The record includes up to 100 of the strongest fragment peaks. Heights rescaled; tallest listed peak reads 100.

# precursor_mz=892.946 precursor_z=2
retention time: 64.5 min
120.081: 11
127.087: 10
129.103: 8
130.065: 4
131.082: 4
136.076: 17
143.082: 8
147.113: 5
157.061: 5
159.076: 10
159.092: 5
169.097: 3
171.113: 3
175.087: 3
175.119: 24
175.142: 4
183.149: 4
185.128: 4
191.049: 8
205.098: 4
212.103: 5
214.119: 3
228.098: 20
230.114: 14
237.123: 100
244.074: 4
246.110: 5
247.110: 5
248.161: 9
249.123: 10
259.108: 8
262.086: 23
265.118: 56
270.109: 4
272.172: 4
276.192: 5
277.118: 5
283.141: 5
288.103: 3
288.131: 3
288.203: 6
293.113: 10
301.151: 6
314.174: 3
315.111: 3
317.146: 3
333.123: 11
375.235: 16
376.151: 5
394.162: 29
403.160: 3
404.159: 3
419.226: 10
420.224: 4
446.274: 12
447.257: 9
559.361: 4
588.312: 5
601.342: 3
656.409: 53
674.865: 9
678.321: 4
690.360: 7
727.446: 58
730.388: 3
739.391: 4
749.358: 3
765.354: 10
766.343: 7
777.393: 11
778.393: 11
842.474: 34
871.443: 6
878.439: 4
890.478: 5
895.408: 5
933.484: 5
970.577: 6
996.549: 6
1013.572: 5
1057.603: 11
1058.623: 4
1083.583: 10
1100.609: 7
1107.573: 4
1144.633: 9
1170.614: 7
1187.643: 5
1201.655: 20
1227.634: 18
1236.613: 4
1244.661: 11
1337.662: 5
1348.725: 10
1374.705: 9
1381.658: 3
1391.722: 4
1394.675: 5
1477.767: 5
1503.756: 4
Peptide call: unidentified
Precursor neutral mass: 1783.877 Da

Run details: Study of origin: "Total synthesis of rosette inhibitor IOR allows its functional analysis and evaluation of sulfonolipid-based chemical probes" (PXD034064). Digested with trypsin.